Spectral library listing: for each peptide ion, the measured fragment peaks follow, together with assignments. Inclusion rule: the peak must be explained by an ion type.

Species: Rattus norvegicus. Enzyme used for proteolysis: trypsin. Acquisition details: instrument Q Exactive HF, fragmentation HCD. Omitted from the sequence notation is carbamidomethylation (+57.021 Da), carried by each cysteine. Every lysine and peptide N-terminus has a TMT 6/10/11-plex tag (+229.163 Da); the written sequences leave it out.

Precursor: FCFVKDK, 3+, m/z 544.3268
120.081 28 imm(F)
133.043 4 imm(C(cam))
230.171 100 whole tag
376.276 88 y1
377.236 12 b1
416.269 5 y3-NH3^2
474.324 9 y4^2
491.301 11 y2
537.272 6 b2
539.336 4 y5-NH3^2
627.867 14 y6^2
628.357 18 b6^2
684.329 6 b3
783.406 7 b4
Estimated probability: 0.99

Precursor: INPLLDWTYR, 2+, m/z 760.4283
112.088 4 imm(R-NH3)
136.076 35 imm(Y)
158.093 6 y1-NH3
159.092 20 imm(W)
175.119 37 y1
183.150 5 int PL-CO
211.144 4 int PL
230.170 80 whole tag
237.125 3 int TY-CO
265.119 3 int TY
315.260 30 a1
321.157 10 y2-NH3
338.181 7 y2
343.255 45 b1
422.205 6 y3-NH3
429.305 6 a2
439.252 4 int PLLD
457.298 47 b2
608.287 3 y4-NH3
625.311 100 y4
667.435 14 b4
740.336 3 y5
751.421 9 p-H2O^2
780.520 9 b5
853.420 4 y6
895.548 64 b6
966.501 3 y7
1063.563 30 y8
1160.567 4 y9-NH3
1177.602 34 y9
1182.664 6 b8
Estimated probability: 0.99

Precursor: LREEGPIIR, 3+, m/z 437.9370
102.056 23 imm(E)
112.087 17 imm(R-NH3)
158.093 30 y1-NH3
175.119 100 y1
230.171 60 whole tag
249.673 10 y4^2
250.180 7 b2^2
271.175 17 y2-NH3
278.184 5 y5^2
288.203 90 y2
343.254 13 b1
379.220 11 b4^2
401.287 11 y3
407.736 12 b5^2
456.261 8 b6^2
456.762 8 b6^2 M+1
481.308 6 y4-NH3
482.325 12 b2-NH3
498.338 15 y4
512.801 20 b7^2
555.360 31 y5
611.370 12 b3-NH3
684.396 6 y6
797.435 8 b5-NH3
1024.593 9 b7
Estimated probability: 0.99